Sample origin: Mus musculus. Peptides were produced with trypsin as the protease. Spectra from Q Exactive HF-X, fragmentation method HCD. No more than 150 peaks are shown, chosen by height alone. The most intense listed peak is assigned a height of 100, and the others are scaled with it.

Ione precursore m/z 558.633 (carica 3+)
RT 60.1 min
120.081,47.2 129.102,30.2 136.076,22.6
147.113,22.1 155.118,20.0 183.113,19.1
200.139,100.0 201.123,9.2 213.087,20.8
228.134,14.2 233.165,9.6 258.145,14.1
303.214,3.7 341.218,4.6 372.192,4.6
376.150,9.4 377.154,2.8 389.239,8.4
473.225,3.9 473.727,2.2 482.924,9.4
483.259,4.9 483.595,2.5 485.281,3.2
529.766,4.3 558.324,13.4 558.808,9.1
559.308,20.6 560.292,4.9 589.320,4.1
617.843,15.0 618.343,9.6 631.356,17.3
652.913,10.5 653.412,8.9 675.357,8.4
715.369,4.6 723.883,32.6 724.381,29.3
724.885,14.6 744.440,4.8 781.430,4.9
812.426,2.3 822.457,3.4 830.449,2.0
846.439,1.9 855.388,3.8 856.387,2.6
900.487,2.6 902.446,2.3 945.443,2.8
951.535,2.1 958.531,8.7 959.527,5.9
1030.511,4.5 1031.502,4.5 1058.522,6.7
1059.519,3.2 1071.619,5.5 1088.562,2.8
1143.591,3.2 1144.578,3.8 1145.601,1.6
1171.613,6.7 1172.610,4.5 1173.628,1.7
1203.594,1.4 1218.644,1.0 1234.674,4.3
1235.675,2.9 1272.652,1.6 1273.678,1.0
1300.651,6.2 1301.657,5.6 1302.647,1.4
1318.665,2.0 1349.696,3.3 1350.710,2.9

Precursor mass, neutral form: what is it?
From (m/z − 1.00728) × 3 we get 1672.877 Da.

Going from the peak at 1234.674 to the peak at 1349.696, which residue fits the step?
For a gap of 115.022, the match is aspartate (D), with residue mass 115.027.

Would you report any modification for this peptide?
No.

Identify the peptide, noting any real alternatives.
1) NIPDYLNDRAILEK (confidence 0.99)

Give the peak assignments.
y1 147.113
y3 389.239
y8 958.531
y9 1071.619
y10 1234.674
y10^2+ 617.843
y11 1349.696
y11^2+ 675.357
y12^2+ 723.883
y12^3+ 482.924
b2 228.134
y1-H2O 129.102
y2-H2O 258.145
y12-NH3^2+ 715.369
a2 200.139
internal-PD 213.087
internal-PDY 376.150
imm. Y 136.076
internal-PDY 13C 377.154
y12^3+ 13C 483.259
y12^3+ 13C2 483.595
y10^2+ 13C 618.343
y12^2+ 13C 724.381
y12^2+ 13C2 724.885
y8 13C 959.527
y10 13C 1235.675
y11 13C 1350.710